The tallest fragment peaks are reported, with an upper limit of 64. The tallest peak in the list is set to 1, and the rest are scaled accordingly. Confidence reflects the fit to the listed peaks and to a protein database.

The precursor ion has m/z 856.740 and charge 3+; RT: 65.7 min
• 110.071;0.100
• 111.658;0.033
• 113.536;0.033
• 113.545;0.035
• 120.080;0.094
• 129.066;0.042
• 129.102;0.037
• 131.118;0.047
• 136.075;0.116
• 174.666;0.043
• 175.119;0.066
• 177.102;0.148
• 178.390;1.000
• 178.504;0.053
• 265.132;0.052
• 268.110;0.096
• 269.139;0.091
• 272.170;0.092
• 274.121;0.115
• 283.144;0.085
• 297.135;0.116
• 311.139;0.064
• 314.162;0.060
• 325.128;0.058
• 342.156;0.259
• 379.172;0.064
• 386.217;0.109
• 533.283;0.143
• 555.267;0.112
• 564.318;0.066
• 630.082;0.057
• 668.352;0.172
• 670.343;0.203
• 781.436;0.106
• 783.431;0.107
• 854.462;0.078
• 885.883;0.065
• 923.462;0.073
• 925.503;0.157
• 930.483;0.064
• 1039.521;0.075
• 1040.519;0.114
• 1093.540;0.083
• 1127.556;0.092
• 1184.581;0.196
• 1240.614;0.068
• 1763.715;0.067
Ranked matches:
1. [+57.0215]-FHVNLLC[+57.0215]GEEQGSDAALHFNPR - 0.55
2. FH[+57.0215]VNLLC[+57.0215]GEEQGSDAALHFNPR - 0.20
Localization is not certain.
Measured neutral mass: 2567.198 Da
Assigned peaks under the best match:
ion	m/z
Imm-H	110.071
Imm-F	120.080
y1	175.119
a1	177.102
y2	272.170
int LC[+57.0215]	274.121
a2	314.162
b2	342.156
y3	386.217
y4	533.283
b4	555.267
b5	668.352
y5	670.343
b6	781.436
y6	783.431
y7	854.462
y16-NH3²⁺	885.883
b7-H2O	923.462
y8	925.503
y9	1040.519
y10	1127.556
y11	1184.581

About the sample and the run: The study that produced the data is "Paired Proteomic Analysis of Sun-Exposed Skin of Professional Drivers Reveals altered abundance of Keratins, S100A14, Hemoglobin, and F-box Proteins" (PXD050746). Organism(s): Homo sapiens. Sample conditions: material: facial skin (microdermabrasion sample). The protease here was trypsin. The fragmentation method was HCD, and the measurements were made on Orbitrap Fusion Lumos.